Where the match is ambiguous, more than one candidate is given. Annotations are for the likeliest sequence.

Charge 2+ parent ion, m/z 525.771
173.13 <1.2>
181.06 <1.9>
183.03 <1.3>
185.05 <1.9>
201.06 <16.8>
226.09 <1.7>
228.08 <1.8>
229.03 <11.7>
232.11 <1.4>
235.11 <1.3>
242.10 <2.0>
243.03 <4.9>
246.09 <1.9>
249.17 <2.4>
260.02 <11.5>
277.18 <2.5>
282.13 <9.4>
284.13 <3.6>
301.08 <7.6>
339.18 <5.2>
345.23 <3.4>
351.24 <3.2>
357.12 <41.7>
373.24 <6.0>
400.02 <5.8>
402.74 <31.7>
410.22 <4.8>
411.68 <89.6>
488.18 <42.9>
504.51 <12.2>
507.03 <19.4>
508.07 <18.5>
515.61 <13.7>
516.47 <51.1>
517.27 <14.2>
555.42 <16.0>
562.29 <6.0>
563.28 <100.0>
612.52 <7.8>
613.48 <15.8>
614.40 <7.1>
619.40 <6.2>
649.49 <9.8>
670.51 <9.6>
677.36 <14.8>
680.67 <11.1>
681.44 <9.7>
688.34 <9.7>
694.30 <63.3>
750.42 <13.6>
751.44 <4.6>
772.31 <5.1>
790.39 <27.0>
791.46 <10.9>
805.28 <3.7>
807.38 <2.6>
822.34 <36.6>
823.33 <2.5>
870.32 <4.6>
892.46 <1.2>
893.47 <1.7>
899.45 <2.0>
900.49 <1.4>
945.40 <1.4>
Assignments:
y1	181.06
a2	201.06
b2	229.03
y2-NH3	277.18
y5^2	282.13
b3-H2O	339.18
y3	351.24
b3	357.12
y7-H2O^2	402.74
y7^2	411.68
b4	488.18
precursor-H2O^2	516.47
y5	563.28
y6-NH3	677.36
y6	694.30
y7-NH3	805.28
y7	822.34
y7 iso1	823.33
b8	870.32
Proposed sequence: DIQMPDGIR[Label:13C(6)] - 0.99
Mods: a heavy SILAC label on R9; Theoretical neutral mass: 1049.5271 Da; Explained intensity: 62%; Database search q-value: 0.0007

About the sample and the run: Source organism: Homo sapiens. Conditions of this sample: strain: 293T; material: cell lysate; extract: streptavidin affinity purification. The peptides result from digestion with trypsin. The instrument used was LTQ Orbitrap Velos. The fragment scans are low resolution (about ±0.5 m/z).